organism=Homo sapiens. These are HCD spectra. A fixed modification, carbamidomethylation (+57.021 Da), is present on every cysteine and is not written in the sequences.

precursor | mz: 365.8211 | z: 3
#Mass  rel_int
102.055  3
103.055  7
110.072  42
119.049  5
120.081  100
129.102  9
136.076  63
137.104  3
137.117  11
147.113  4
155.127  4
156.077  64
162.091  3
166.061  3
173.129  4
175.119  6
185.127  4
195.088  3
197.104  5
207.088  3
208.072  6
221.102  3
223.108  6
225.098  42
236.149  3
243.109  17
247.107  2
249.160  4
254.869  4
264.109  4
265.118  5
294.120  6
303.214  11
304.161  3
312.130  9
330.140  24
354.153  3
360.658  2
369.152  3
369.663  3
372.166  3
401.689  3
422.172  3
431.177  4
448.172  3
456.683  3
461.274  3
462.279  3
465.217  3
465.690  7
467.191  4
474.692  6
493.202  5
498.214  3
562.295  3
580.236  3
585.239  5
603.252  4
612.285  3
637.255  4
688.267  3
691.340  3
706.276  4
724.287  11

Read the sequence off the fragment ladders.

The precursor's neutral mass is 1094.441 Da, given m/z 365.8211 and charge 3+.

In the y series, reading runs from the C-terminus and begins at water plus a proton (19.018):
y1 156.077: +137.059 = H
y2 243.109: +87.032 = S
y3 330.140: +87.031 = S
y4 493.202: +163.062 = Y
y5 580.236: +87.034 = S
y6 637.255: +57.019 = G
y7 724.287: +87.032 = S
The whole peptide (MH+) lies 371.16 above the last y ion, matching an unread stretch

The b ions, taken from the N-terminus, build up from a proton (1.007):
b(n) 372.166: +371.159 = an unread stretch
b(n) 603.252: +231.086 = a gap consistent with A + C(+57.02)

That gives (371.159 Da)SGSYSSH; these steps do not settle the rest.

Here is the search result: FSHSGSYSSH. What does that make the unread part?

- FSH: calculated 371.159, observed 371.159
Calculated mass 1094.442 Da; observed 1094.441 Da.

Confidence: confident
Ion assignments:
156.08	y1
243.11	y2
330.14	y3
493.20	y4
247.11	y4++
580.24	y5
637.26	y6
724.29	y7
431.18	y8++
474.69	y9++
372.17	b3
603.25	b6
225.10	y2-H2O
312.13	y3-H2O
706.28	y7-H2O
422.17	y8-H2O++
465.69	y9-H2O++
354.15	b3-H2O
498.21	b5-H2O
585.24	b6-H2O
369.15	int. SHSG
110.07	immonium H
120.08	immonium F
136.08	immonium Y